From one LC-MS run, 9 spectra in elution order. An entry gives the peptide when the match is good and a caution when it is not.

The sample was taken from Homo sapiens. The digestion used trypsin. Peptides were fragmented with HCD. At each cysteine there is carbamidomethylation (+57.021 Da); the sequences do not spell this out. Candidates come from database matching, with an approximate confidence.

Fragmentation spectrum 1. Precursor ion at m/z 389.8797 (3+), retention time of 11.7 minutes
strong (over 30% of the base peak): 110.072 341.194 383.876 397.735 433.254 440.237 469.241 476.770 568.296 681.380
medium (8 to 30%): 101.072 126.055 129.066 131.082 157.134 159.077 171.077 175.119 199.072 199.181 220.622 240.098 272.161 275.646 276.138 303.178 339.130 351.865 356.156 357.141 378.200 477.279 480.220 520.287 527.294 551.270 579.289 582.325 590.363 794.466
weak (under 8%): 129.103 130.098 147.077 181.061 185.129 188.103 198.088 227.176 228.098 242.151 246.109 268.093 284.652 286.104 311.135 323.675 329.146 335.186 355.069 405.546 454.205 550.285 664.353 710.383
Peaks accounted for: y1 +R = 175.119; y2 +Q = 303.178; y3 +H = 440.237; y3++ = 220.622; y4 +Q = 568.296; y4++ = 284.652; y5 +I = 681.380; y5++ = 341.194; y6 +L = 794.466; y6++ = 397.735; y7++ +A = 433.254; y8++ +S = 476.770; y9++ +S = 520.287; y4-H2O = 550.285; y4-NH3 = 551.270; y4-NH3++ = 276.138; y5-NH3 = 664.353; b2-H2O = 198.088; b2-NH3 = 199.072; b3-NH3 = 286.104; b4-H2O = 356.156; b4-NH3 = 357.141; b5-H2O = 469.241; b6-H2O = 582.325; b7-H2O = 710.383; a1 = 101.072; a2 = 188.103; precursor-H2O+++ = 383.876; internal SA-CO = 131.082; internal AL-CO = 157.134; internal SA = 159.077; internal AL = 185.129; internal LI-CO = 199.181; internal LI = 227.176; internal SSA-H2O = 228.098; internal IQ = 242.151; internal SSA = 246.109; internal SAL = 272.161; imm. H = 110.072
Best candidate: QSSALIQHQR
Estimated confidence: 0.50
Other contenders: QSSALLQHQR (0.50)
The sequence fits with Ile and with Leu.
Precursor neutral mass: 1166.617 Da

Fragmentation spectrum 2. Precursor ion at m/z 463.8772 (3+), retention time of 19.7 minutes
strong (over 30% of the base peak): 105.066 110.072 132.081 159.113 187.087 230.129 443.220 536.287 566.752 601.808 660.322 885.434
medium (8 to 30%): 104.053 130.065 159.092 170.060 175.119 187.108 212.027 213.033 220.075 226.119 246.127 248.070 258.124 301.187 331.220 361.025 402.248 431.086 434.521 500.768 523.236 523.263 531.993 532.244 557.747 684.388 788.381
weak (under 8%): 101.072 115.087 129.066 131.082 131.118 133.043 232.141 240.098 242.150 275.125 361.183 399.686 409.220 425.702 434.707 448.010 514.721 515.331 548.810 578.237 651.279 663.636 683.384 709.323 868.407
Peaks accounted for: y1 +R = 175.119; y3 +AY = 409.220; y4 +N = 523.263; y5 +H = 660.322; y6 +Q = 788.381; y7 +P = 885.434; y7++ = 443.220; y8++ +C = 523.236; y9++ +S = 566.752; b2 +AW = 258.124; y7-NH3 = 868.407; y7-NH3++ = 434.707; y8-NH3++ = 514.721; y9-H2O++ = 557.747; y10-NH3++ = 651.279; a2 = 230.129; internal SC-CO = 220.075; internal PQ = 226.119; internal SC = 248.070; imm. Q = 101.072; imm. H = 110.072; imm. C(cam) = 133.043; imm. W = 159.092
Best candidate: AWSCPQHNAYR
Estimated confidence: 0.99
Error: +3.9 ppm | Protein: E3 ubiquitin-protein ligase TRIM8 (TRIM8, Q9BZR9) | Protein's organism: Homo sapiens | Precursor neutral mass: 1388.610 Da

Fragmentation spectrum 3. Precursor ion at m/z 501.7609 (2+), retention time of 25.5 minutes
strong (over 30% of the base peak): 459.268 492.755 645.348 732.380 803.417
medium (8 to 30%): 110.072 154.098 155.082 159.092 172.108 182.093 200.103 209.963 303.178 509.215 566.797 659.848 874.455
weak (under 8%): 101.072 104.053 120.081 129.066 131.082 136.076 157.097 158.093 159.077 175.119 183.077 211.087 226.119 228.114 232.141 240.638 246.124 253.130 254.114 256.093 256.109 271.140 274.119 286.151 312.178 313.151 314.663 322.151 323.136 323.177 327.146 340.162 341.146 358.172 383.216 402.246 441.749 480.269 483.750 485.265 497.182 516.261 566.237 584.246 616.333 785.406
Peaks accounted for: y1 +R = 175.119; y2 +G = 232.141; y3 +A = 303.178; y4 +V = 402.246; y5 +G = 459.268; y6 +W = 645.348; y6++ = 323.177; y7 +S = 732.380; y8 +A = 803.417; y9 +A = 874.455; b2 +QA = 200.103; b3 +A = 271.140; b4 +S = 358.172; y1-NH3 = 158.093; y3-NH3 = 286.151; y6-NH3++ = 314.663; y8-H2O = 785.406; b2-H2O = 182.093; b2-NH3 = 183.077; b3-H2O = 253.130; b3-NH3 = 254.114; b4-H2O = 340.162; b4-NH3 = 341.146; b6-NH3 = 584.246; a1 = 101.072; a2 = 172.108; precursor-H2O++ = 492.755; internal AG = 129.066; internal AS-CO = 131.082; internal GV = 157.097; internal AS = 159.077; internal SW-CO = 246.124; internal SW-H2O = 256.109; internal SW = 274.119; imm. W = 159.092
Best candidate: QAASWGVAGR
Estimated confidence: 0.99
Error: +3.0 ppm | Protein: Jerky protein homolog (JRK, O75564) | Protein's organism: Homo sapiens | Precursor neutral mass: 1001.507 Da

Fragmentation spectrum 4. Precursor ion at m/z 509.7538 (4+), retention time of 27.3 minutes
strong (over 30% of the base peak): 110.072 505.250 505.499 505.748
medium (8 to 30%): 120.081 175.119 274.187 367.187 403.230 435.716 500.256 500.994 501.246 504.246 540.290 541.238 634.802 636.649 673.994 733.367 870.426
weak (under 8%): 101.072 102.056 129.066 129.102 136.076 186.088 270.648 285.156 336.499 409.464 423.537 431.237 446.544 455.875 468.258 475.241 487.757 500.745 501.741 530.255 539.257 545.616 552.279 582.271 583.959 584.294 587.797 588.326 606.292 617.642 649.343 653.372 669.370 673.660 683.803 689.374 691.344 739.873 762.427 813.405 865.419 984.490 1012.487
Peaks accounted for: y1 +R = 175.119; y2 +V = 274.187; y3 +E = 403.230; y4 +H = 540.290; y4++ = 270.648; y5 +I = 653.372; y6 +C = 813.405; y7 +G = 870.426; y7++ = 435.716; y8++ +H = 504.246; y8+++ = 336.499; y10++ +GF = 606.292; y11++ +G = 634.802; y11+++ = 423.537; y12++ +L = 691.344; y13++ +P = 739.873; y14+++ +R = 545.616; y15+++ +D = 583.959; y16+++ +T = 617.642; y17+++ +G = 636.649; b2 +QG = 186.088; b5-NH3 = 541.238; b9-NH3 = 865.419; b10-NH3 = 1012.487; b13-NH3++ = 683.803; a1 = 101.072; precursor-H2O++++ = 505.250; precursor-NH3++++ = 505.499; imm. E = 102.056; imm. H = 110.072; imm. F = 120.081; precursor-NH3++++ isotope = 505.748; y15+++ isotope = 584.294
Best candidate: QGTDRPLGGFHGCIHEVR
Estimated confidence: 0.99
Error: +2.7 ppm | Protein: Slit homolog 3 protein (SLIT3, O75094) | Protein's organism: Homo sapiens | Precursor neutral mass: 2034.986 Da

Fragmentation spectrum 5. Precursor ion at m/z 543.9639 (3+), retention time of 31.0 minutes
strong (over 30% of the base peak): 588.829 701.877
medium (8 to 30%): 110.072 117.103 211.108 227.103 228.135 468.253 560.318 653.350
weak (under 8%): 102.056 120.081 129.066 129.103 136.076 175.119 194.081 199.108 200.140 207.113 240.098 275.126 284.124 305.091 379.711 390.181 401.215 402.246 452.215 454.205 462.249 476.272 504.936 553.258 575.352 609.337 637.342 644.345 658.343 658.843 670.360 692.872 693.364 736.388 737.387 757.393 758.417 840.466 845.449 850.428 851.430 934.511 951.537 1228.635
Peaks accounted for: y1 +R = 175.119; y3 +PE = 401.215; y8 = 951.537; y8++ = 476.272; y10++ +PA = 560.318; y11++ +G = 588.829; y12++ +E = 653.350; y13++ +P = 701.877; y13+++ = 468.253; b2 +VQ = 228.135; y5-NH3 = 637.342; y8-NH3 = 934.511; y12-H2O++ = 644.345; y13-H2O++ = 692.872; y13-NH3++ = 693.364; y14-NH3++ = 757.393; b2-NH3 = 211.108; a2 = 200.140; internal PE-CO = 199.108; internal PE = 227.103; internal PEG = 284.124; internal PEGPA = 452.215; imm. E = 102.056
Best candidate: VQPEGPAPSLPRPER
Estimated confidence: 0.99
Error: +3.9 ppm | Protein: Cyclic AMP-dependent transcription factor ATF-6 beta (ATF6B, Q99941) | Protein's organism: Homo sapiens | Precursor neutral mass: 1628.870 Da

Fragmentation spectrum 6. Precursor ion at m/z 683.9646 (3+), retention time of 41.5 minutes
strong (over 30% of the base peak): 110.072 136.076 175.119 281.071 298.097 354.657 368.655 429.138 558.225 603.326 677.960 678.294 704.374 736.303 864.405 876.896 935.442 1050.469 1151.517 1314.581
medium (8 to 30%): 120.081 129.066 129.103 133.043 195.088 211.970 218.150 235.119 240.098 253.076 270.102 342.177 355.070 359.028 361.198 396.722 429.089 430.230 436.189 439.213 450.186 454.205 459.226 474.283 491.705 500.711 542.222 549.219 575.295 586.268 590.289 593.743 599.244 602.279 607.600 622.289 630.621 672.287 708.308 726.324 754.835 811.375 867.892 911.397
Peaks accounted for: y1 +R = 175.119; y2 +W = 361.198; y3 +I = 474.283; y4 +E = 603.326; y5 +T = 704.374; y6 +C = 864.405; y7 +A = 935.442; y8 +D = 1050.469; y9 +T = 1151.517; y10 +Y = 1314.581; y11++ +H = 726.324; y12++ +G = 754.835; y13++ +L = 811.375; y14++ +M = 876.896; y15+++ +H = 630.621; b2 +CH = 298.097; b3 +M = 429.138; b4 +L = 542.222; b5 +G = 599.244; b6 +H = 736.303; b6++ = 368.655; b7++ +Y = 450.186; b8++ +T = 500.711; b9++ +D = 558.225; b10++ +A = 593.743; y14-H2O++ = 867.892; b8-H2O++ = 491.705; b9-H2O++ = 549.219; a1 = 133.043; a2 = 270.102; a6 = 708.308; precursor-H2O+++ = 677.960; precursor-NH3+++ = 678.294; internal GH = 195.088; internal HMLG = 439.213; imm. H = 110.072; imm. Y = 136.076
Best candidate: CHMLGHYTDACTEIWR
Estimated confidence: 0.99
Error: +3.1 ppm | Protein: Zinc finger CCHC domain-containing protein 7 (ZCCHC7, Q8N3Z6) | Protein's organism: Homo sapiens | Precursor neutral mass: 2048.872 Da

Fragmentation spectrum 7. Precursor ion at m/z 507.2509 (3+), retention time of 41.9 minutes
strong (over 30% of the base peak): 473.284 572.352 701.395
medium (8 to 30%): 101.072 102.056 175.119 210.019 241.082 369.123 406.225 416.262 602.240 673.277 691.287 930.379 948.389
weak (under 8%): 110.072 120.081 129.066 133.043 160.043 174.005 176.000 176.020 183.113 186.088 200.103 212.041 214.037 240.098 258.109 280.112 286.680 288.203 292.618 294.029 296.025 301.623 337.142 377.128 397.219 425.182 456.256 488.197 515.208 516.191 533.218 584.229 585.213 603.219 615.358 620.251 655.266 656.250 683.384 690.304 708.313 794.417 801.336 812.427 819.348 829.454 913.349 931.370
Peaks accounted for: y1 +R = 175.119; y2 +L = 288.203; y3 +Q = 416.262; y4 +G = 473.284; y5 +V = 572.352; y5++ = 286.680; y6 +E = 701.395; y7 +Q = 829.454; b4 = 533.218; b5 +S = 620.251; b6 +A = 691.287; b7 +Q = 819.348; b8 +E = 948.389; y4-NH3 = 456.256; y6-H2O = 683.384; y7-NH3 = 812.427; y7-H2O++ = 406.225; b3-NH3 = 369.123; b4-H2O = 515.208; b4-NH3 = 516.191; b5-H2O = 602.240; b5-NH3 = 603.219; b6-H2O = 673.277; b7-H2O = 801.336; b8-H2O = 930.379; b8-NH3 = 931.370; a1 = 101.072; internal GQ = 186.088; internal AQ = 200.103; internal QE-H2O = 240.098; internal QE = 258.109; imm. E = 102.056; imm. F = 120.081; imm. C(cam) = 133.043
Best candidate: QPCFSAQEVGQLR
Estimated confidence: 0.99
Error: +3.9 ppm | Protein: Jerky protein homolog (JRK, O75564) | Protein's organism: Homo sapiens | Precursor neutral mass: 1518.731 Da

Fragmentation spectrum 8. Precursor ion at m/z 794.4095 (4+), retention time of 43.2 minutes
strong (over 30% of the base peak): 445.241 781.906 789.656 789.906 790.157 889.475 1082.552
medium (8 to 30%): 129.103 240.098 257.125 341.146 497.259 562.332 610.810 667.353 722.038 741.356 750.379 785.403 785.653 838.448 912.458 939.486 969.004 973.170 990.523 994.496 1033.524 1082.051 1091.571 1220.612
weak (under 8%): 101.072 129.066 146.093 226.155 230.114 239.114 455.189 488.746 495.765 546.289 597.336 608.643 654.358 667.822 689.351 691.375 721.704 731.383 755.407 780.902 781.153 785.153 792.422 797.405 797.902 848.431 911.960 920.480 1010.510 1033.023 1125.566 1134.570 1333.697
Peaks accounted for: y10 = 1333.697; y10++ = 667.353; y12++ +FL = 797.405; y14++ +ET = 912.458; y14+++ = 608.643; y15++ +L = 969.004; y23+++ = 973.170; b21+++ = 848.431; b2-H2O = 240.098; b10-H2O = 1220.612; b10-H2O++ = 610.810; b11-NH3++ = 667.822; b19-H2O++ = 1134.570; a2 = 230.114; precursor-H2O++++ = 789.906; precursor-NH3++++ = 790.157; imm. Q = 101.072; y12++ isotope = 797.902
Best candidate: [Acetyl]-SQVMNCHLLILETFLMTVLTRMYYR
Estimated confidence: 0.90
Error: +6.0 ppm | Protein: Organic solute transporter subunit alpha (SLC51A, Q86UW1) | Protein's organism: Homo sapiens | Precursor neutral mass: 3173.609 Da

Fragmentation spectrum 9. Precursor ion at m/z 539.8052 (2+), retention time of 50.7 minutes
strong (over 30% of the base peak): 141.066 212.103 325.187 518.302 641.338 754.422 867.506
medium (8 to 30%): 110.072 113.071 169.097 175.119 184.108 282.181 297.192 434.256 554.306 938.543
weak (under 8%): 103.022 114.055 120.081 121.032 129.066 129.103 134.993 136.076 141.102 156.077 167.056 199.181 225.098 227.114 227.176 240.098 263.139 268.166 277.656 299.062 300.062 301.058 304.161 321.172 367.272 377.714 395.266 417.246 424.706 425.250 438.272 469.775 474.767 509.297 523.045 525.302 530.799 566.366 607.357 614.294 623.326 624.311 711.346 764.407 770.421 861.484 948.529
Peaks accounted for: y1 +R = 175.119; y2 +E = 304.161; y3 +L = 417.246; y4 +H = 554.306; y4++ = 277.656; y5 +S = 641.338; y5++ = 321.172; y6 +I = 754.422; y6++ = 377.714; y7 +L = 867.506; y7++ = 434.256; y8 +A = 938.543; y8++ = 469.775; b1 +[Carbamyl]-P = 141.066; b2 +A = 212.103; b3 +L = 325.187; b4 +I = 438.272; b5 +S = 525.302; y5-H2O = 623.326; y5-NH3 = 624.311; y7-H2O++ = 425.250; a1 = 113.071; a2 = 184.108; a3 = 297.192; precursor-H2O++ = 530.799; internal LI-CO = 199.181; internal SH = 225.098; internal LI = 227.176; imm. H = 110.072
Best candidate: [Carbamyl]-PALISHLER
Estimated confidence: 0.99
Error: +2.6 ppm | Protein: Zinc finger protein 621 (ZNF621, Q6ZSS3) | Protein's organism: Homo sapiens | Precursor neutral mass: 1077.596 Da